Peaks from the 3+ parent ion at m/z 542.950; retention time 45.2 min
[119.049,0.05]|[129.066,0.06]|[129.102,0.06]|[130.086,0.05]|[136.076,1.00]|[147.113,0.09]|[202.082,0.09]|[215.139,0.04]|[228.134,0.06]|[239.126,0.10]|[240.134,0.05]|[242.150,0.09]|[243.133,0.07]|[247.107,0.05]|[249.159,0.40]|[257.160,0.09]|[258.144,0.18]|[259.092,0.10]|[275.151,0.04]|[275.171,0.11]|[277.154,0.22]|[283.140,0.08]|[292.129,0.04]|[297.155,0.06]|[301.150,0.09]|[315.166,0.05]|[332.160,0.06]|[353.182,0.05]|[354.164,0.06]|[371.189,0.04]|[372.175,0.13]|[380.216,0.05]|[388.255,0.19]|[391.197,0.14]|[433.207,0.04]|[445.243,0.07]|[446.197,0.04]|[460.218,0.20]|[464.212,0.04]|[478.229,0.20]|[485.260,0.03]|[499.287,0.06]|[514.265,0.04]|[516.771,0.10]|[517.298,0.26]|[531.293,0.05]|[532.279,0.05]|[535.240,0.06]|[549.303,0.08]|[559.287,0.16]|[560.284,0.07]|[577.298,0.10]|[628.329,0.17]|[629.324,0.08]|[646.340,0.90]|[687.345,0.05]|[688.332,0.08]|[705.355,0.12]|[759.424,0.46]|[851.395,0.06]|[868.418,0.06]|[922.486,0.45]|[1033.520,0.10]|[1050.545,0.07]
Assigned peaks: immonium Y at 136.076; y5 at 646.340; y6 at 759.424; y7 at 922.486; a2 at 249.159; y4 at 517.298; b2 at 277.154; b4-H2O at 460.218; b4 at 478.229; y3 at 388.255; y2-NH3 at 258.144; y5-H2O at 628.329; b5-H2O at 559.287; b3 at 391.197; int. IEE at 372.175; b6 at 705.355; y2 at 275.171; int. EE at 259.092; b5 at 577.298; y8-H2O++ at 516.771; y8-NH3 at 1033.520; y2-H2O at 257.160; y1 at 147.113; int. NS at 202.082; int. LQ at 242.150; int. NSV at 301.150; b6-NH3 at 688.332; int. NSV-H2O at 283.140; a5 at 549.303; int. IE at 243.133; y8 at 1050.545; int. LNS-H2O at 297.155; int. YIEE at 535.240; b7 at 868.418; b7-NH3 at 851.395; int. IEE-H2O at 354.164; int. LN at 228.134; y4-H2O at 499.287; y1-H2O at 129.102; b6-H2O at 687.345; int. ELQ-H2O at 353.182; int. LNS at 315.166; y1-NH3 at 130.086; y6++ at 380.216; int. IE-CO at 215.139; int. ELQ at 371.189; int. QY at 292.129; int. IEEL at 485.260
Putative peptide: YLNSVQYIEELQK, 99%
Mods: none; Formula: C74H115N17O24; Intensity explained: 89%; Source protein: Ras-specific guanine nucleotide-releasing factor RalGPS2 (RALGPS2, Q86X27); Position in protein: 259-271; Organism: Homo sapiens; Neutral mass: 1625.828 Da; Order not shown by the fragments: Y1-L2

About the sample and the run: The sample material stems from Homo sapiens. Digestion of the proteins employed trypsin. The fragments were produced by HCD.